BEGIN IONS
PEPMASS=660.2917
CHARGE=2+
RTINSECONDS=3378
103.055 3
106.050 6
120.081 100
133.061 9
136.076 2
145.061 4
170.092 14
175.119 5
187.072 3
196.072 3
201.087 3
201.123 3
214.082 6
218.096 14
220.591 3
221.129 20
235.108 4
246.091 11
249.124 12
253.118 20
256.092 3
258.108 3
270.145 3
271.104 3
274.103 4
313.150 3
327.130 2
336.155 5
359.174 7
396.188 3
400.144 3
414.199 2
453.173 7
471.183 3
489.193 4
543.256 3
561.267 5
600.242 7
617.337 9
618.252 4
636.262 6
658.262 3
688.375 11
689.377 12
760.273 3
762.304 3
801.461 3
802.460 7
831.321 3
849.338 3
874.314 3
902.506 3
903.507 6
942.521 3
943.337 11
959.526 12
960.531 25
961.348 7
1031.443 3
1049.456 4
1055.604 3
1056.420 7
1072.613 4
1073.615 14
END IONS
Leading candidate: GSSGEAFGSSVTFS - highly likely, 90%
Backbone bonds with an ion: 5 of 13 | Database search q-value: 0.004 | Protein match: Keratin, type II cytoskeletal 2 epidermal (KRT2, P35908) | Cleavage: one end was not made by the enzyme | Order taken from the database: G1-S2, S3-A6, G8-T12
Labelled peaks: 106.050 y1+, 120.081 imm(F), 145.061 b2+, 214.082 b3-H2O+, 235.108 y2-H2O+, 253.118 y2+, 256.092 internal SGE-H2O, 258.108 internal GEA, 271.104 b4-H2O+, 274.103 internal SGE, 336.155 y3-H2O+, 400.144 b5-H2O+, 471.183 b6-H2O+, 489.193 b6+, 618.252 b7-H2O+, 636.262 b7+, 762.304 b9-H2O+, 849.338 b10-H2O+, 1049.456 b12-H2O+

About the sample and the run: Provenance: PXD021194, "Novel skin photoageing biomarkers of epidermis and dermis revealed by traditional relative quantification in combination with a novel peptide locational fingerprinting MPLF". The biological source of the sample is Homo sapiens. Sample details: material: skin epidermis. Protease: trypsin. Spectra were acquired by HCD fragmentation; the instrument was Q Exactive.